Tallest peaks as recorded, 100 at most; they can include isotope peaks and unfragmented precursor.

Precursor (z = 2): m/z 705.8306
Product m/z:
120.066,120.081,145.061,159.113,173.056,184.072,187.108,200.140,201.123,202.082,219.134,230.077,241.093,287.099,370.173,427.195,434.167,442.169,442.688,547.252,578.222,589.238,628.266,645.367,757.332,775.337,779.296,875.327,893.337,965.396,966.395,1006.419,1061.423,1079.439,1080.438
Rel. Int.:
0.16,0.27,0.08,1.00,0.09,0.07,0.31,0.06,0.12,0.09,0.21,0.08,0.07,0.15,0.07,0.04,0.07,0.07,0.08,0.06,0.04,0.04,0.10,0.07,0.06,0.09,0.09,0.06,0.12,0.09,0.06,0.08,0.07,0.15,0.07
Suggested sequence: SVGGSGGGSFGDNLVT (90%)
Elemental formula: C58H91N17O24
Calculated mass: 1409.6423 Da
Intensity explained: 79%
Bond coverage: 5 of 15
Residues the ladder does not order: S1-V2, G3-D12
Fragment ions: 159.113: a2 | 187.108: b2 | 120.081: F immonium | 219.134: y2 | 120.066: y1 | 287.099: int. GDN | 1079.439: b13 | 201.123: y2-H2O | 628.266: b9-H2O | 775.337: b10-H2O | 202.082: int. GGS | 965.396: b12 | 173.056: int. GD | 145.061: int. GS | 230.077: int. DN | 1080.438: b13 isotope | 434.167: int. FGDN | 1061.423: b13-H2O | 184.072: int. GGS-H2O | 370.173: b5-H2O | 966.395: b12 isotope | 427.195: b6-H2O

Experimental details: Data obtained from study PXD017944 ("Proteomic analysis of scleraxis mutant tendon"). Sample origin: Mus musculus. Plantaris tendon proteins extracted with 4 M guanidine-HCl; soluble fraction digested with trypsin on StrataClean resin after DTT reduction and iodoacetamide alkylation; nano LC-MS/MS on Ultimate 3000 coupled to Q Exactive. The sample: material: plantaris tendon; genotype: scleraxis mutant; treatment: mechanical overload; time: 14 days overload; extract: 4 M guanidine-HCl soluble fraction. For digestion, trypsin was used. The instrument was Q Exactive.